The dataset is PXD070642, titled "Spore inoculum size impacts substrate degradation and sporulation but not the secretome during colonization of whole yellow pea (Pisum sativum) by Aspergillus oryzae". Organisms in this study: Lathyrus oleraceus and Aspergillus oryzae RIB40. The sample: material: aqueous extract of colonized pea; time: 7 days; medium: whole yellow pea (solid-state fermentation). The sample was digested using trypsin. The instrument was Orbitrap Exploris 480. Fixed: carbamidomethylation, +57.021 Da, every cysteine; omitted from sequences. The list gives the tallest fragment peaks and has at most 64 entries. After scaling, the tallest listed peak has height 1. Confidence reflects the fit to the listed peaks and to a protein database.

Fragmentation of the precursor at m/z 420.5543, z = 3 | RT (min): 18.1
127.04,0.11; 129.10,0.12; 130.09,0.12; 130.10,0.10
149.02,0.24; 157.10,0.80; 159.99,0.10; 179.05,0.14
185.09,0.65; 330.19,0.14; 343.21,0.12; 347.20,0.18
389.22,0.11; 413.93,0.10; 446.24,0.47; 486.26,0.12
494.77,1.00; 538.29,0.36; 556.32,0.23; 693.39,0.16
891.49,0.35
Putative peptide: SPSPPTHNVAPR
Certainty: near certain
Modifications: none | Formula: C54H86N18O17 | Theoretical neutral mass: 1258.6418 Da | Error: -0.6 ppm | Backbone bonds with an ion: 6 of 11 | Source protein: DNA, SC010 (AO090010000029, Q2TXS5) | Protein positions: 347-358 | Protein's organism: Aspergillus oryzae | Residues whose order the peaks leave open: S1-P2, P5-T6, N8-V9, A10-R12
Interpreted peaks: 343.21 [y3] | 556.32 [y5] | 693.39 [y6] | 347.20 [y6(2+)] | 891.49 [y8] | 446.24 [y8(2+)] | 494.77 [y9(2+)] | 330.19 [y9(3+)] | 538.29 [y10(2+)] | 185.09 [b2] | 486.26 [y9-NH3(2+)] | 157.10 [a2]